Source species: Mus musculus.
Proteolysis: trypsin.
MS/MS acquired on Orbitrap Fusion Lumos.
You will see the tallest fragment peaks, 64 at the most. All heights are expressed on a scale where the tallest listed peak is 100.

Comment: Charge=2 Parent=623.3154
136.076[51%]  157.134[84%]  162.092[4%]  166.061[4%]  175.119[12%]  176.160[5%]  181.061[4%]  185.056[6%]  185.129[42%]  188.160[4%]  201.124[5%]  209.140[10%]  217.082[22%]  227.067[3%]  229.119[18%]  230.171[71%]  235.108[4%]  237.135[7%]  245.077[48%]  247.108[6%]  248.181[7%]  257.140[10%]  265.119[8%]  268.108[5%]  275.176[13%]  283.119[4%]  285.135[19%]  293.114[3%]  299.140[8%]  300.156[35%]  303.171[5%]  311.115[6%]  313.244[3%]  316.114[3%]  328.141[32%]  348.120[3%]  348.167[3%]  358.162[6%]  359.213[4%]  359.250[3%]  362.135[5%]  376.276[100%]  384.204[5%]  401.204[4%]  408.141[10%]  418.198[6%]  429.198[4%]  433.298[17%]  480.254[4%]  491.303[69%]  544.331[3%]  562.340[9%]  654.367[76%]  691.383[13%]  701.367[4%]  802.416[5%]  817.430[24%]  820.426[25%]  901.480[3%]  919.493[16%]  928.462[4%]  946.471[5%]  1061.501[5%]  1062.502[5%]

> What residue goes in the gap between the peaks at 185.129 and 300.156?
A residue mass of 115.027, that of aspartate (D), matches the observed gap of 115.027.

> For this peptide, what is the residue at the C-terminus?
Residue: lysine (K).

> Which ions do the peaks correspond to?
376.276: y1 +K[+229.1629], 491.303: y2 +D, 654.367: y3 +Y, 817.430: y4 +Y, 946.471: y5 +E, 1061.501: y6 +D, 185.129: b2 +AL, 300.156: b3 +D, 429.198: b4 +E, 359.250: y1-NH3, 928.462: y5-H2O, 157.134: a2, 401.204: a4, 201.124: internal LD-CO, 217.082: internal DE-CO, 227.067: internal DE-H2O, 229.119: internal LD, 245.077: internal DE, 265.119: internal EY-CO, 293.114: internal EY, 358.162: internal LDE, 408.141: internal DEY, 136.076: imm(Y), 230.171: intact tag, 1062.502: y6 13C

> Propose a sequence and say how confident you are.
ALDEYYDK[+229.1629]
Confidence: 99%
Other candidates: none found